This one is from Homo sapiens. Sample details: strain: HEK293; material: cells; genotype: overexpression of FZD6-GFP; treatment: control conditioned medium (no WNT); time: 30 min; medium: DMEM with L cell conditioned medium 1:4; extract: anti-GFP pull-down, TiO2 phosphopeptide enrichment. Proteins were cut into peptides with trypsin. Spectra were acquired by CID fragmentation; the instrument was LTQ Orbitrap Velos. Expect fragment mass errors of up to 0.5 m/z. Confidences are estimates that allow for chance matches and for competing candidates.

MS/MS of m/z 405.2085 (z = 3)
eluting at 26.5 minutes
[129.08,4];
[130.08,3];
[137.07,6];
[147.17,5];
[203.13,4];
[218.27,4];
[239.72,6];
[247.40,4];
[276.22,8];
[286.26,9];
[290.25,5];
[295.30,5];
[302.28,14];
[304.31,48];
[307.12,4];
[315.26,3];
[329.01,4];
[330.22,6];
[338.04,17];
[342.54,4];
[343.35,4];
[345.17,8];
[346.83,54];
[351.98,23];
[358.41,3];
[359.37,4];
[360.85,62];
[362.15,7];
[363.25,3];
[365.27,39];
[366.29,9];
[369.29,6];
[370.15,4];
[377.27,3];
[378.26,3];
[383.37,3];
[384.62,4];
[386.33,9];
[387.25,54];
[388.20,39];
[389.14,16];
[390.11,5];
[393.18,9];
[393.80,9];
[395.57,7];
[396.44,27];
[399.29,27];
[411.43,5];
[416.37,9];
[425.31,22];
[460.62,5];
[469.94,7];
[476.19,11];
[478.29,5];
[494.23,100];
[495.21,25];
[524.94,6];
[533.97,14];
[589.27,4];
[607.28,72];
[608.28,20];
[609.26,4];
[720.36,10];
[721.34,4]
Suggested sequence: FKSDELEFAK (high, 99%)
Calculated mass: 1212.6027 Da | Precursor error: +0.8 ppm | Share of listed intensity explained: 53% | Backbone bonds with an ion: 7 of 9 | Protein: Frizzled-6 (FZD6, O60353) | Location: 190-199 | Species: Homo sapiens | Neutral mass: 1212.604 Da | Specificity: one end was not made by the enzyme | Order not shown by the fragments: S3-D4, E5-L6
Labelled peaks:
  129.08 y1-H2O
  147.17 y1
  218.27 y2
  276.22 b2
  304.31 y5++ or b5++
  345.17 b3-H2O
  360.85 b6++
  365.27 y3
  366.29 y3 13C
  399.29 precursor-H2O+++
  416.37 b7-H2O++
  425.31 b7++
  476.19 y4-H2O
  478.29 b4
  494.23 y4
  495.21 y4 13C
  533.97 y9++
  607.28 b5 or y5
  720.36 b6
  721.34 b6 13C